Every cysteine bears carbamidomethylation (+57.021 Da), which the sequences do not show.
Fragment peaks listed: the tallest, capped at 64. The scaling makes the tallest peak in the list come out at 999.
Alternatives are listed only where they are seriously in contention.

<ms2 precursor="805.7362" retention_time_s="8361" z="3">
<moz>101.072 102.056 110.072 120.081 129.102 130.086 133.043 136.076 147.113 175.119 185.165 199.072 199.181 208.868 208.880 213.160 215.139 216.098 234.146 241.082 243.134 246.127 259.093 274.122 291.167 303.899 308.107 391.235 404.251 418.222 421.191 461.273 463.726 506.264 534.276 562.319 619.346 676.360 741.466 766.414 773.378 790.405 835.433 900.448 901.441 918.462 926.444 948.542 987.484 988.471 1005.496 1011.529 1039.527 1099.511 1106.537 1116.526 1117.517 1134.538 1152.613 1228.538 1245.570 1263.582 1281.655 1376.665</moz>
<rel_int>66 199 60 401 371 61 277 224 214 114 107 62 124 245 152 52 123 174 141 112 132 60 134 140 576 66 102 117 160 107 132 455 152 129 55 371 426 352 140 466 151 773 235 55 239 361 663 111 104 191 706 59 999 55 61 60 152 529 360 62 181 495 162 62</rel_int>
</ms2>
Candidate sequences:
1. KYVDIFCLLEESQNNTGLGSK (prob. 0.99)
Mods: only the fixed ones
Calculated mass: 2414.1788 Da
Bonds covered: 18 of 20
Measured neutral mass: 2414.187 Da
Fragment matches: [(147.113, "y1"), (234.146, "y2"), (291.167, "y3"), (404.251, "y4"), (461.273, "y5"), (562.319, "y6"), (676.360, "y7"), (790.405, "y8"), (918.462, "y9"), (1005.496, "y10"), (1134.538, "y11"), (1263.582, "y12"), (1376.665, "y13"), (391.235, "b3"), (506.264, "b4"), (619.346, "b5"), (766.414, "b6"), (926.444, "b7"), (463.726, "b7²⁺"), (1039.527, "b8"), (1152.613, "b9"), (1281.655, "b10"), (129.102, "y1-H2O"), (130.086, "y1-NH3"), (773.378, "y8-NH3"), (900.448, "y9-H2O"), (901.441, "y9-NH3"), (987.484, "y10-H2O"), (988.471, "y10-NH3"), (1116.526, "y11-H2O"), (1117.517, "y11-NH3"), (1245.570, "y12-H2O"), (1011.529, "a8"), (215.139, "int. LE-CO"), (216.098, "int. SQ"), (241.082, "int. EE-H2O"), (243.134, "int. LE"), (246.127, "int. CL-CO"), (259.093, "int. EE"), (274.122, "int. CL"), (308.107, "int. FC"), (421.191, "int. IFC"), (534.276, "int. IFCL"), (101.072, "immonium Q"), (102.056, "immonium E"), (120.081, "immonium F"), (133.043, "immonium C(cam)"), (136.076, "immonium Y")]

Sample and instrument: The specimen is from Homo sapiens. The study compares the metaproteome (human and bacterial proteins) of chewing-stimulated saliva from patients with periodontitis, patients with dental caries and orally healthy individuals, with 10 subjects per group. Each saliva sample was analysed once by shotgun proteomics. Sample details: material: stimulated saliva; extract: LysC and trypsin digest; method: nano-LC C18 reversed phase, Q Exactive HF, top12 DDA HCD. Enzyme: trypsin. Peptides were fragmented with HCD.